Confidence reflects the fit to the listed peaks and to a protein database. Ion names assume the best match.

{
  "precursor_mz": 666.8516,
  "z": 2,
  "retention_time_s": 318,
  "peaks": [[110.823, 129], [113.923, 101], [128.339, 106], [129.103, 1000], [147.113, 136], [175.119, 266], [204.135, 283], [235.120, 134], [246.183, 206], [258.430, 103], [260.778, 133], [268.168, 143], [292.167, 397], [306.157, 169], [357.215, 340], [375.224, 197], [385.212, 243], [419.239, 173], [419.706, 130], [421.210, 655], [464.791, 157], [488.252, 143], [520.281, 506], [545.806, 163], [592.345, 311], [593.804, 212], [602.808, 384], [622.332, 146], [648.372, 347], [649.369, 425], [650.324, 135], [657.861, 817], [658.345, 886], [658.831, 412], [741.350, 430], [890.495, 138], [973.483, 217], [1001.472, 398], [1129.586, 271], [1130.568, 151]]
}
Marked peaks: y1+ +K 147.113, y2+ +G 204.135, y5+ +PYK 592.345, b6+ 741.350, b7++ +P 419.706, b8+ +Y 1001.472, b10++ +KG 593.804, y1-H2O+ 129.103, parent-NH3++ 658.345
Potential peptides:
- TQREPEPYKGK (confidence 99%)
Calculated monoisotopic mass: 1331.6834 Da
Matched intensity: 32%
Bonds covered: 5 of 10
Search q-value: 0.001
Organism: Acididesulfobacillus acetoxydans
Observed mass: 1331.689 Da
Order taken from the database: T1-E6

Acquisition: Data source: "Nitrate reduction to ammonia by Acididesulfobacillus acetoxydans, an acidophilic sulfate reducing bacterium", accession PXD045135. Sampled organism(s): Acididesulfobacillus acetoxydans. Recorded for this sample: strain: DSM 29876; material: cells; medium: anoxic basal medium with glycerol and yeast extract; time: mid-exponential phase; treatment: sulfate as electron acceptor (20 mM sulfate). Enzymatic digestion was performed using trypsin. Fragmentation by HCD; spectra measured on Orbitrap Exploris 480.